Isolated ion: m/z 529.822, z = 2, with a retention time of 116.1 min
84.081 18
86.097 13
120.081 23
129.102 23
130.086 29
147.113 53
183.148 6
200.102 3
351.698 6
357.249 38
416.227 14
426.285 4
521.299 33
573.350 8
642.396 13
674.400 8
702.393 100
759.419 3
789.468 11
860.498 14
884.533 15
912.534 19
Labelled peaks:
| m/z | ion |
|---|---|
| 147.113 | y1 |
| 357.249 | y3 |
| 426.285 | b4 |
| 573.350 | b5 |
| 702.393 | b6 |
| 351.698 | b6^2 |
| 912.534 | b8 |
| 129.102 | y1-18 |
| 130.086 | y1-17 |
| 674.400 | a6 |
| 884.533 | a8 |
| 84.081 | imm K-17 |
| 86.097 | imm L/I |
| 120.081 | imm F |
Best candidate: RGVLFEPLK
Est. probability: 95%
Modified residues: none
Formula: C50H83N13O12
Monoisotopic mass: 1057.6284 Da
Matched intensity: 78%
Cleavages seen: 4 of 8
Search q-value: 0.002
From protein: Ornithine carbamoyltransferase (argF, Q88NX4)
Protein's organism: Pseudomonas putida
Observed mass: 1057.629 Da

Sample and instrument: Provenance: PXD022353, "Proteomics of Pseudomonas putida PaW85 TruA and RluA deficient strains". Derived from Pseudomonas putida KT2440. Proteins were subjected to digestion with trypsin. Spectrometer: LTQ Orbitrap XL.